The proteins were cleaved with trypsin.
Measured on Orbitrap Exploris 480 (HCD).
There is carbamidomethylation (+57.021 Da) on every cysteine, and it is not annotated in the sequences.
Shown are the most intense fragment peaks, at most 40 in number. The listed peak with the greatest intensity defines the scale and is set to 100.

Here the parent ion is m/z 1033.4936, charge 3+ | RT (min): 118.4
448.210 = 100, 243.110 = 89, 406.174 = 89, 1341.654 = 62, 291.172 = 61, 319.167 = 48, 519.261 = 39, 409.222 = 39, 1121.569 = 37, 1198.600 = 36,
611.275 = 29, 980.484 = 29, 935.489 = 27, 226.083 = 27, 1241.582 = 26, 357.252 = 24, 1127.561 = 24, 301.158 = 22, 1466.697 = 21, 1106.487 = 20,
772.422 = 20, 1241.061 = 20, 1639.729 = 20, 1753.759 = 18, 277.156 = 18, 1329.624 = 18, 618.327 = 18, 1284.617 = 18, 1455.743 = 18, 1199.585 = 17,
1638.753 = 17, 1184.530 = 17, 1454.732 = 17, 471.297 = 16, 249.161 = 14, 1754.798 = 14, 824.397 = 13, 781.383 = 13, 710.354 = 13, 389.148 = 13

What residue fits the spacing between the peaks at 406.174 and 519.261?
The spacing comes out at 113.087. That corresponds to leucine or isoleucine (L/I), residue mass 113.084.

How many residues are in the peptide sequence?
28 residues.

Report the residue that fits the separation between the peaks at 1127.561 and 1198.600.
The residue mass of alanine (A) is 71.037, which matches the gap of 71.039.

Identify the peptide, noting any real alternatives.
NQYLVLGVGTNWN(+0.98)GDHMAFGVNSVDSFR, good, 85%; else anything else, speculative, 15%

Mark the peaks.
226.08 (b2-NH3), 243.11 (b2), 249.16 (YL-CO internal), 277.16 (YL internal), 389.15 (b3-NH3), 406.17 (b3), 409.22 (y3), 519.26 (b4), 618.33 (b5), 710.35 (y6), 824.40 (y7), 980.48 (y9), 1106.49 (y20^2+), 1127.56 (y10), 1184.53 (y22^2+), 1198.60 (y11), 1241.06 (y23^2+), 1329.62 (y12), 1466.70 (y13), 1638.75 (y15), 1753.76 (y16)

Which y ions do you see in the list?
y3, y6, y7, y9, y10, y11, y12, y13, y15, y16, y20, y22 and y23.

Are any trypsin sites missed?
Zero.